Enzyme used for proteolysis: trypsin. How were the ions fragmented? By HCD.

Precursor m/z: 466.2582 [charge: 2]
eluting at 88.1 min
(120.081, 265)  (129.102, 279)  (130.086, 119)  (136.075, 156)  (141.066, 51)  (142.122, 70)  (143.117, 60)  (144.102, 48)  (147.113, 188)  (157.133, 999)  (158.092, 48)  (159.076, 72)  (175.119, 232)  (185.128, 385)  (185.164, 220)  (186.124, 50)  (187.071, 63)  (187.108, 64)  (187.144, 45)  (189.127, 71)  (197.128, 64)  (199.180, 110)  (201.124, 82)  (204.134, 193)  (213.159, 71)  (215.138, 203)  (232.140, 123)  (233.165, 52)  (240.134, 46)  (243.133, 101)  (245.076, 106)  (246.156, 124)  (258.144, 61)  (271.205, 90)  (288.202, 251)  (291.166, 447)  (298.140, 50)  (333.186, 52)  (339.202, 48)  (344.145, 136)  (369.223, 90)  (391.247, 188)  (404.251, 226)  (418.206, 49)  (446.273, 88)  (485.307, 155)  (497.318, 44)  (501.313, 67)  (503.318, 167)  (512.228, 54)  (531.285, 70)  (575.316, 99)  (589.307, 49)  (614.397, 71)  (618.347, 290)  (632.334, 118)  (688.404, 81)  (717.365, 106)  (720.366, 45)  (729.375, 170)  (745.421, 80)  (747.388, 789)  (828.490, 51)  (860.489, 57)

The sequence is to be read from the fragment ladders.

The precursor m/z of 466.2582 at charge 2+ translates to a neutral mass of 930.502 Da.

With water plus a proton (19.018) as the starting point, the y ladder from the C-terminus reads:
y1 147.113: +128.095 = K
y2 204.134: +57.021 = G
y3 291.166: +87.032 = S
y4 404.251: +113.085 = L/I
y5 503.318: +99.067 = V
y6 618.347: +115.029 = a mass that would fit D
y7 747.388: +129.041 = E
Delta (MH+ - last y): 184.12 = tentatively A + L/I, order unknown

The steps fix (184.12 Da)E(115.029 Da)VLSGK, where a mass stands for residues that they leave open. Any L could be I.

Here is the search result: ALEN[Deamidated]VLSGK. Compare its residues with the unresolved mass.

The gap of 184.12 is AL, calculated 184.121.
The gap of 115.029 is N[Deamidated], calculated 115.027.
Peptide mass: 930.502 Da (calculated).

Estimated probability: 99%
Labelled peaks: 157.133 is a2; 747.388 is y7; 291.166 is y3; 185.128 is b2; 618.347 is y6; 129.102 is y1-H2O; 404.251 is y4; 185.164 is int. VL-CO; 215.138 is int. LE-CO; 204.134 is y2; 147.113 is y1; 729.375 is y7-H2O; 503.318 is y5; 485.307 is y5-H2O; 344.145 is int. EN[Deamidated]V; 130.086 is y1-NH3; 245.076 is int. EN[Deamidated]; 243.133 is int. LE; 201.124 is int. LS; 213.159 is int. VL; 187.108 is y2-NH3; 258.144 is int. LSG; 186.124 is y2-H2O; 240.134 is int. LSG-H2O